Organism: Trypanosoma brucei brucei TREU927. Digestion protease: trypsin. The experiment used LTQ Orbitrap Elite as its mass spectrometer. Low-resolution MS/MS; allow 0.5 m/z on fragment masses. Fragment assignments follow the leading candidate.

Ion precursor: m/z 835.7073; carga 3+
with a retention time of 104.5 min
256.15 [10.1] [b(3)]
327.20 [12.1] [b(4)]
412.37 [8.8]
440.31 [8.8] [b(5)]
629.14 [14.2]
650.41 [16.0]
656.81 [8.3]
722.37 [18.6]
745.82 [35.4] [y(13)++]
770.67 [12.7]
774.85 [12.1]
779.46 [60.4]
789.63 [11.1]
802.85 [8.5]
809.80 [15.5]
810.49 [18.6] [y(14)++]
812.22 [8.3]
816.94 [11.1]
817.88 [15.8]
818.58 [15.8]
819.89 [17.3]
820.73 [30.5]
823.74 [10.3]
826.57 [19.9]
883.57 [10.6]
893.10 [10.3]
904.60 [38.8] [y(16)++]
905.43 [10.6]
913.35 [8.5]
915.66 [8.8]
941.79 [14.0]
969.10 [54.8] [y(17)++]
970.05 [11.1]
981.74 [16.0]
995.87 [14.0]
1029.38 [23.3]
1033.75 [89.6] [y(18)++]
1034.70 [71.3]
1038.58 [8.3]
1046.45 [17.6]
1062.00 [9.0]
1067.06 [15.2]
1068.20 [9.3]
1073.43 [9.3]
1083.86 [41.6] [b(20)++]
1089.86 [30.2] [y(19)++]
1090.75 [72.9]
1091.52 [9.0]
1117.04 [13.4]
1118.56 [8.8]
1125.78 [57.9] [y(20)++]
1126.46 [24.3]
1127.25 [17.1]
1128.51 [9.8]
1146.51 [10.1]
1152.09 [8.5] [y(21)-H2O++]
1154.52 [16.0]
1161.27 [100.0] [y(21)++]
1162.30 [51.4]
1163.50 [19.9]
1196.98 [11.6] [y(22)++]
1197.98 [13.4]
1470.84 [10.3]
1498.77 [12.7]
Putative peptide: LAAALEEGMEELMVHTMTAVSAY plus a potassium ion in place of a proton (+37.956 Da), site not determined
Confidence in the match: 0.90
Source protein: RESC1/2 CYTH-like domain-containing protein (28H13.250, Q586X1)
Residues: 470-492
Observed mass: 2504.100 Da